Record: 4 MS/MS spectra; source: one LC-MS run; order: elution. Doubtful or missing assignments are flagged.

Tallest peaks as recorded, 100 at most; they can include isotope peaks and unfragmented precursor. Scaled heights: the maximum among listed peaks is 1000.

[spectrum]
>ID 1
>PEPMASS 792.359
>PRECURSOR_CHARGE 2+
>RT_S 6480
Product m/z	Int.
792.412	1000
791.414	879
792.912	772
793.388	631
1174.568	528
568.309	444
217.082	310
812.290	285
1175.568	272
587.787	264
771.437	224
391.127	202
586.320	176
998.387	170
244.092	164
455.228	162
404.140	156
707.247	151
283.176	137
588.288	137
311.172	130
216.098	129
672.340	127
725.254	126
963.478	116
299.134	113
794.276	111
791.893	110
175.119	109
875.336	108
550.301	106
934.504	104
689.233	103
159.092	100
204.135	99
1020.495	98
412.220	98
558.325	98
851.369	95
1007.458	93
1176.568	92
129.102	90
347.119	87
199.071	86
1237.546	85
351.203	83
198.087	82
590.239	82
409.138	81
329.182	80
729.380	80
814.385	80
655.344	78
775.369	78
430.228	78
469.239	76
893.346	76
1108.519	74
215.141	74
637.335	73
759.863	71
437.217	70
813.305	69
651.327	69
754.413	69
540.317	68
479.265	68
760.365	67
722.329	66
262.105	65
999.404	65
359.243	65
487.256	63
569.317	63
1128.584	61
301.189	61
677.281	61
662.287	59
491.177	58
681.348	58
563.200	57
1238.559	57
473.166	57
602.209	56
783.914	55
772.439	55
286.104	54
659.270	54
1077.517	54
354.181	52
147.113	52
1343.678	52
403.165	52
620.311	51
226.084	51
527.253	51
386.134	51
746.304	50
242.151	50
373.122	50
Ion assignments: 147.11 y1, 204.14 y2, 351.20 y3, 479.27 y4, 681.35 y6, 963.48 y9, 1020.50 y10, 1077.52 y11, 1174.57 y12, 587.79 y12^2, 262.11 b3, 409.14 b4, 129.10 y1-H2O, 244.09 b3-H2O, 391.13 b4-H2O, 354.18 internal-PGQA, 588.29 y12^2 M+1, 1175.57 y12 M+1, 1176.57 y12 M+2
Leading candidate: SSSM[Oxidation]PGGPGQAMQFGK isolated at M+1
Conf.: 98%
Chemical formula: C65H103N19O23S2 | Calculated mass: 1581.6916 Da | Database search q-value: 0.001 | Order not fixed by the main ion series: P8-Q10, A11-M12

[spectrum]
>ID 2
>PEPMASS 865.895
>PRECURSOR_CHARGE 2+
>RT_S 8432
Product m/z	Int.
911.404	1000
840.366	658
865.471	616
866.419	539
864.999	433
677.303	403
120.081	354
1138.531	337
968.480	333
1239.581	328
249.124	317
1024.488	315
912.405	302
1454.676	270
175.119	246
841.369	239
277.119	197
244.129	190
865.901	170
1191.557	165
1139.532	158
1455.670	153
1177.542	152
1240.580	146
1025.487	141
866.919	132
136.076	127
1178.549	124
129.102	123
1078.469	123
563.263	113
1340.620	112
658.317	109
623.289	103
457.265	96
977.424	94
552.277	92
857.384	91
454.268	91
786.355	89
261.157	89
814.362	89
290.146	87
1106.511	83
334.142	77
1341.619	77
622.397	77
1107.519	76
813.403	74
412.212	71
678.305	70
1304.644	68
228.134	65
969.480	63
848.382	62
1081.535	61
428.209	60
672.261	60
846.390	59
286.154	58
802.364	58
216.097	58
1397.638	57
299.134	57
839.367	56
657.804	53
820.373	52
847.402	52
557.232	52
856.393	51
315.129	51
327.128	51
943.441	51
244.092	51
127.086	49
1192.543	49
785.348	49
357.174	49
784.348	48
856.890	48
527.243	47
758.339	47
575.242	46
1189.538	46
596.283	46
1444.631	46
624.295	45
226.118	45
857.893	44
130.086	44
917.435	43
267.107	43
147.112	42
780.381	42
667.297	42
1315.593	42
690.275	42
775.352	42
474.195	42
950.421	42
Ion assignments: 175.12 y1, 290.15 y2, 563.26 y4, 677.30 y5, 911.40 y7, 1024.49 y8, 1138.53 y9, 1239.58 y10, 1340.62 y11, 1397.64 y12, 1454.68 y13, 277.12 b2, 334.14 b3, 820.37 b8, 474.20 b5-H2O, 575.24 b6-H2O, 690.28 b7-NH3, 802.36 b8-H2O, 249.12 a2, 857.38 parent-NH3^2, 216.10 internal-TN, 228.13 internal-NL, 244.09 internal-EGG, 120.08 Imm-F, 678.31 y5 M+1, 857.89 parent-NH3^2 M+1, 912.41 y7 M+1, 1025.49 y8 M+1, 1139.53 y9 M+1, 1240.58 y10 M+1, 1341.62 y11 M+1, 1455.67 y13 M+1
Leading candidate: FEGGTTNLSFNC[Carbamidomethyl]LDR
Conf.: 99%
Chemical formula: C73H111N21O26S | Calculated mass: 1729.7730 Da | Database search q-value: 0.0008 | Cleavage: one end was not made by the enzyme | Order not fixed by the main ion series: F1-E2, S9-F10, C12-L13

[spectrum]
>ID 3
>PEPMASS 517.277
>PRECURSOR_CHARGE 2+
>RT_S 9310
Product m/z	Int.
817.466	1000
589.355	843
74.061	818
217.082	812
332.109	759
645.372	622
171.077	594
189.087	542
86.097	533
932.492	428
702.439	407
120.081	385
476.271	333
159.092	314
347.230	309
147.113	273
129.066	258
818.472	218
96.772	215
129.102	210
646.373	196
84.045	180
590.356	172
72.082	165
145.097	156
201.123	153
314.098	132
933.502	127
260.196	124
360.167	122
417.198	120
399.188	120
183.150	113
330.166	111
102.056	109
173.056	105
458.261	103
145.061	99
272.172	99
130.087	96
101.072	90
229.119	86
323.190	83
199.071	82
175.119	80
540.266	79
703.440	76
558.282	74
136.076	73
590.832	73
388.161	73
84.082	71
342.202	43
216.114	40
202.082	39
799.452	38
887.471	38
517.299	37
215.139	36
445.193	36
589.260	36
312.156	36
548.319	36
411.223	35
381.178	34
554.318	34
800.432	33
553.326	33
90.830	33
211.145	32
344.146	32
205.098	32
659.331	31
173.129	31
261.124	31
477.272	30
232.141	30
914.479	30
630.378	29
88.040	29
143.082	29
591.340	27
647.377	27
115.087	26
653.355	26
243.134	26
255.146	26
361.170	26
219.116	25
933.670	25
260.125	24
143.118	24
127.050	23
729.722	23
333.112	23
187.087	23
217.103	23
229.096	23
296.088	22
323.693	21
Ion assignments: none made
Leading candidate: no peptide assigned

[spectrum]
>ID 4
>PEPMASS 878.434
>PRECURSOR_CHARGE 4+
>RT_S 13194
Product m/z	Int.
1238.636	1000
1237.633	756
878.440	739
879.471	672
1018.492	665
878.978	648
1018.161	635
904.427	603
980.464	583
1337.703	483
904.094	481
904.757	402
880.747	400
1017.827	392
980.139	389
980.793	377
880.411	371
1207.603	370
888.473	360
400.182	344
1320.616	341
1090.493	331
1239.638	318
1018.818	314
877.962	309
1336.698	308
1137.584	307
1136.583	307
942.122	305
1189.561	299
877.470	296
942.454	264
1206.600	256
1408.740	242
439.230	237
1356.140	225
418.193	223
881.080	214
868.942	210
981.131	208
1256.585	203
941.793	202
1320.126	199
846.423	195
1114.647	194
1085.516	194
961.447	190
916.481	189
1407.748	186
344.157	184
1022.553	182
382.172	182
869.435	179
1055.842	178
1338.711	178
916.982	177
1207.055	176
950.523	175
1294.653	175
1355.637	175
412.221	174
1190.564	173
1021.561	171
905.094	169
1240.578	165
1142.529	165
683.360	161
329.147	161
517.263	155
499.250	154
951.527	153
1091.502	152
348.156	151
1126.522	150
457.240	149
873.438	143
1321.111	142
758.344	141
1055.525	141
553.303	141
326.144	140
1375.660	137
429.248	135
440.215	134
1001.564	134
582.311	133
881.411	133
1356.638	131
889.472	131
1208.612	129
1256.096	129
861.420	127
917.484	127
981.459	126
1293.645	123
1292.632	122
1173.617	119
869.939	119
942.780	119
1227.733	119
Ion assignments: 582.31 y6, 683.36 y7, 846.42 y8, 961.45 y9, 1090.49 y10, 1189.56 y11, 1375.66 y13, 1256.10 y23^2, 861.42 y24^3, 1320.13 y25^2, 880.41 y25^3, 1355.64 y26^2, 904.09 y26^3, 941.79 y27^3, 980.14 y28^3, 1017.83 y29^3, 1055.53 y30^3, 344.16 b4, 457.24 b5, 888.47 b18^2, 326.14 b4-H2O, 439.23 b5-H2O, 440.22 b5-NH3, 553.30 b6-NH3, 429.25 a5, 873.44 parent-NH3^4, 880.75 y25^3 M+1, 881.08 y25^3 M+2, 881.41 y25^3 M+3, 904.43 y26^3 M+1, 904.76 y26^3 M+2, 905.09 y26^3 M+3, 942.12 y27^3 M+1, 942.45 y27^3 M+2, 942.78 y27^3 M+3, 1018.16 y29^3 M+1, 1018.49 y29^3 M+2, 1018.82 y29^3 M+3, 1091.50 y10 M+1, 1190.56 y11 M+1, 1320.62 y25^2 M+1, 1321.11 y25^2 M+2, 1356.14 y26^2 M+1, 1356.64 y26^2 M+2
Leading candidate: AGNTLLDIAGAVEDHVKAHGYSVVEDYTGHGVGR isolated at M+3
Conf.: 90%
Chemical formula: C152H235N45O51 | Calculated mass: 3506.7179 Da | Order not fixed by the main ion series: A1-T4, V12-A18, H19-Y21, S22-V23, G29-R34

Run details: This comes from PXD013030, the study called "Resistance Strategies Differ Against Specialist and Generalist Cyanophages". Recorded for this sample: organism: Synechococcus; treatment: cyanophage infection. Peptides were produced with trypsin as the protease. Spectra were recorded on Q Exactive using HCD fragmentation.